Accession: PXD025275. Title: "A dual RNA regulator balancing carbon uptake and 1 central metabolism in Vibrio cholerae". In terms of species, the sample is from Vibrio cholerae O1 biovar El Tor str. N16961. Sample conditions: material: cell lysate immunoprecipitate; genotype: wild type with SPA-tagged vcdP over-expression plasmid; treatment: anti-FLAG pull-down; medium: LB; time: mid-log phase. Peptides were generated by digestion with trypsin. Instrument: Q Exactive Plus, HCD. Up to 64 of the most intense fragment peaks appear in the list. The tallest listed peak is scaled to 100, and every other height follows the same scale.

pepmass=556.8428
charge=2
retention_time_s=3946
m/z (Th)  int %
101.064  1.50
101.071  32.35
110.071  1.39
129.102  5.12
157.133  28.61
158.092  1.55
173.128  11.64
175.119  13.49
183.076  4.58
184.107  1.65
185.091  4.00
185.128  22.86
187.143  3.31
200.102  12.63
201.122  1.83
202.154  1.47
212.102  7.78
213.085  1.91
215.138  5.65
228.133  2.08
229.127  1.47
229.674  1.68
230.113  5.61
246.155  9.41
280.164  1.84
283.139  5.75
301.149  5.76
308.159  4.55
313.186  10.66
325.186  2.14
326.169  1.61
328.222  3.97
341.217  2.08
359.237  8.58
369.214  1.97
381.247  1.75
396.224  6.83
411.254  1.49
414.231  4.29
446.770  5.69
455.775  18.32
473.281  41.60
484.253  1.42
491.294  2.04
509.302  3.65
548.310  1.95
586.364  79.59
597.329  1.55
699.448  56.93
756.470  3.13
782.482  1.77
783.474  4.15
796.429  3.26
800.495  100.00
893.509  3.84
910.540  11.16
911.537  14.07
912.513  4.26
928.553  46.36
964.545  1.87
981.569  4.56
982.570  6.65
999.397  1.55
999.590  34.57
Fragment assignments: {"175.119": "y1 +R", "246.155": "y2 +A", "359.237": "y3 +L", "473.281": "y4 +N", "586.364": "y5 +L", "699.448": "y6 +L", "800.495": "y7 +T", "928.553": "y8 +Q", "999.590": "y9 +A", "185.128": "b2 +IA", "313.186": "b3 +Q", "414.231": "b4 +T", "158.092": "y1-NH3", "229.127": "y2-NH3", "782.482": "y7-H2O", "783.474": "y7-NH3", "910.540": "y8-H2O", "455.775": "y8-H2O 2+", "982.570": "y9-NH3", "491.294": "y9-H2O 2+", "396.224": "b4-H2O", "509.302": "b5-H2O", "157.133": "a2", "187.143": "int. TL-CO", "200.102": "int. AQ", "212.102": "int. QT-H2O", "215.138": "int. TL", "228.133": "int. LN", "230.113": "int. QT", "283.139": "int. AQT-H2O", "301.149": "int. AQT", "328.222": "int. TLL", "341.217": "int. LLN", "101.071": "immonium Q"}
Sequences that fit:
#1 IAQTLLNLAR, probability 99%
Mods: none
Chemical formula: C49H89N15O14
Monoisotopic mass: 1111.6713 Da
Precursor mass error: -0.3 ppm
Cleavages seen: 9 of 9
From protein: Cyclic AMP receptor protein (VC_2614, Q9KNW6)
Residues the ladder does not order: none